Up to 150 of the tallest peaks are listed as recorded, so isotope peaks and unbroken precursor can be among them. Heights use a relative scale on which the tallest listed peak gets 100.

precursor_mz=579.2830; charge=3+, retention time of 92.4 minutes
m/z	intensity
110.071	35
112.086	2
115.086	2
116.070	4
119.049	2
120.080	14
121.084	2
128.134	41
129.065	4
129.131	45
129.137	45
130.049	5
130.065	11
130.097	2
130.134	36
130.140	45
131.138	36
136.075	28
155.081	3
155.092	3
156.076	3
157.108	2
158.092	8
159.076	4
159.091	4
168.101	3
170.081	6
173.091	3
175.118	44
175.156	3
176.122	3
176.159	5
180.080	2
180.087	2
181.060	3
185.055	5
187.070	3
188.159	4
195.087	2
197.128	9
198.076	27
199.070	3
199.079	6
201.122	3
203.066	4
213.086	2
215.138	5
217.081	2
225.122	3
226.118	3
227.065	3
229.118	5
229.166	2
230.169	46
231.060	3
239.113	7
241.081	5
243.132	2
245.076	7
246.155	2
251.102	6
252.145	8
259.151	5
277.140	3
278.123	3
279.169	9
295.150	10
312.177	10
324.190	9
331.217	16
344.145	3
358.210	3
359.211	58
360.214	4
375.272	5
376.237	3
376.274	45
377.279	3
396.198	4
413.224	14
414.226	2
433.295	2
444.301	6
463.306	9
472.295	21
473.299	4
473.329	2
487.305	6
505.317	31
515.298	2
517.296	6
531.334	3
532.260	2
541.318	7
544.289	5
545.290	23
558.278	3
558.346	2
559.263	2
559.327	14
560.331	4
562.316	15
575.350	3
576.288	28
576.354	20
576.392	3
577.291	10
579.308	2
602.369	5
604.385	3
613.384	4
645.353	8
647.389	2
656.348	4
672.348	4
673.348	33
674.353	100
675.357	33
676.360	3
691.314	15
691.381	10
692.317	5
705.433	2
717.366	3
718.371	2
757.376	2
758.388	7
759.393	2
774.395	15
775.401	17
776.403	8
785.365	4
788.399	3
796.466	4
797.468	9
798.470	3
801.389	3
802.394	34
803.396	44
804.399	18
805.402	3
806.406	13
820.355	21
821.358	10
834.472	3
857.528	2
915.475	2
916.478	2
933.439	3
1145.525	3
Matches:
1. [+229.1629]-ELSDEIEDYTHR	0.99
Mods: a TMT 6/10/11-plex tag on the N-terminus | Formula: C71[13C]4H115N18[15N]O28 | Calculated mass: 1734.8263 Da | Precursor mass error: +0.5 ppm | Explained intensity: 62% | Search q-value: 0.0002 | Measured neutral mass: 1734.827 Da | Stretches of unproven order: none
Explained peaks: 110.071 immonium H | 112.086 immonium R-17 | 128.134 reporter ion | 129.131 reporter ion | 129.137 reporter ion | 130.134 reporter ion | 130.140 reporter ion | 131.138 reporter ion | 136.075 immonium Y | 157.108 y(1)-18 | 158.092 y(1)-17 | 175.118 y(1) | 176.122 y(1)+i | 185.055 SD-18 internal | 201.122 LS internal | 203.066 SD internal | 215.138 EI-28 internal | 217.081 DE-28 internal | 225.122 EI-18 internal | 227.065 DE-18 internal | 230.169 cleaved tag | 239.113 TH internal | 243.132 EI internal | 245.076 DE internal | 295.150 y(2)-17 | 312.177 y(2) | 331.217 a(1) | 359.211 b(1) | 360.214 b(1)+i | 396.198 y(3)-17 | 413.224 y(3) | 414.226 y(3)+i | 444.301 a(2) | 472.295 b(2) | 473.299 b(2)+i | 531.334 a(3) | 541.318 b(3)-18 | 558.278 y(4)-18 | 559.263 y(4)-17 | 559.327 b(3) | 560.331 b(3)+i | 576.288 y(4) | 577.291 y(4)+i | 656.348 b(4)-18 | 674.353 b(4) | 675.357 b(4)+i | 676.360 b(4)+2i | 691.314 y(5) | 692.317 y(5)+i | 775.401 a(5) | 776.403 a(5)+i | 803.396 b(5) | 804.399 b(5)+i | 805.402 b(5)+2i | 820.355 y(6) | 821.358 y(6)+i | 916.478 b(6) | 933.439 y(7)

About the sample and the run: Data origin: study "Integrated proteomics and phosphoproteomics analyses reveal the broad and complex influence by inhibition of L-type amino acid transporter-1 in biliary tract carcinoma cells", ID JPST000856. The sample was taken from Homo sapiens. Sample conditions: strain: KKU-213; material: biliary tract cancer cells; extract: whole proteome. The sample was digested using trypsin. Acquisition instrument: Q Exactive.